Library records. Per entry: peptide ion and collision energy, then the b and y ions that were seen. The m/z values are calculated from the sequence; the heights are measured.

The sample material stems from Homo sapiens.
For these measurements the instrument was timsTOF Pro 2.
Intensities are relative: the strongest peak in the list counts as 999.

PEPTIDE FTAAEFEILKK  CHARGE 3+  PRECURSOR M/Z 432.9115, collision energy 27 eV
249.123 999 b2+
391.198 952 b4+
520.240 668 b5+
524.805 797 y9++
575.329 965 y10++
575.811 830 b10++
630.419 756 y5+
977.567 635 y8+

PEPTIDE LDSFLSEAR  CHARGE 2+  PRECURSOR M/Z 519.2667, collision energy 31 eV
316.150 306 b3+
375.199 93 y3+
462.231 556 y4+
463.219 448 b4+
575.315 999 y5+
576.303 259 b5+
722.383 299 y6+
792.377 301 b7+
809.415 700 y7+
924.442 162 y8+

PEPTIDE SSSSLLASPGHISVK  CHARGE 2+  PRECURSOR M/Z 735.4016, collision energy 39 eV
246.181 400 y2+
333.213 629 y3+
349.135 244 b4+
446.297 336 y4+
462.219 507 b5+
575.304 793 b6+
583.356 461 y5+
640.378 408 y6+
646.341 378 b7+
733.373 892 b8+
737.430 999 y7+
824.462 282 y8+
887.447 290 b10+
895.500 770 y9+
1008.584 225 y10+
1121.668 84 y11+
1137.590 267 b12+
1208.700 553 y12+
1323.690 317 b14+

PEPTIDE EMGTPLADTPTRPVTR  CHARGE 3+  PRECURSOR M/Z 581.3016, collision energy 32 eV
318.112 284 b3+
375.235 430 y3+
419.159 539 b4+
464.272 767 y8++
472.288 503 y4+
557.304 999 y10++
613.846 698 y11++
662.373 347 y12++
741.407 596 y14++
806.927 572 y15++

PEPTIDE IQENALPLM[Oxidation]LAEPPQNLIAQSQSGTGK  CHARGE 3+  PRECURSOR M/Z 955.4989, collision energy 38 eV
371.193 275 b3+
449.235 347 y5+
577.294 275 y6+
669.357 290 b6+
714.876 362 y14++
763.402 999 y15++
1098.570 377 y21++
1139.613 220 b10+
1339.693 169 b12+
1525.797 371 y15+

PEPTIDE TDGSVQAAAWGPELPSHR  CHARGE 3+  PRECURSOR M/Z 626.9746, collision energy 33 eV
305.177 681 y5++
361.135 725 b4+
369.698 951 y6++
399.210 536 y3+
418.225 596 y7++
446.735 705 y8++
460.204 693 b5+
496.263 999 y4+
539.775 733 y9++
588.262 479 b6+
609.347 854 y5+
610.812 725 y11++
646.331 552 y12++
659.299 592 b7+
710.360 580 y13++
730.337 524 b8+
738.389 528 y6+
759.894 600 y14++
801.374 669 b9+
803.410 431 y15++
831.921 435 y16++
835.442 592 y7+
889.434 387 y17++
892.464 359 y8+
1044.474 354 b11+
1078.543 419 y9+
1149.580 314 y10+

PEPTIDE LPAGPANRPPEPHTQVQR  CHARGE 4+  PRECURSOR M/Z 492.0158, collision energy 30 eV
303.178 235 y2+
384.709 224 y6++
389.222 329 b8++
402.246 377 y3+
433.236 999 y7++
436.255 257 b5+
530.305 537 y4+
550.796 200 b11++
594.810 191 y10++
631.352 819 y5+
672.860 266 y11++
729.882 244 y12++
765.400 664 y13++
768.411 318 y6+
813.927 694 y14++
842.437 296 y15++
865.464 263 y7+
877.956 301 y16++
994.506 130 y8+
1091.559 150 y9+
1188.612 222 y10+

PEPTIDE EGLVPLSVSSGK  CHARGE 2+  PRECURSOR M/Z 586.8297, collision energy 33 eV
300.155 590 b3+
378.198 211 y4+
399.224 248 b4+
477.267 543 y5+
564.299 533 y6+
677.383 271 y7+
774.436 999 y8+
873.504 429 y9+
1043.609 271 y11+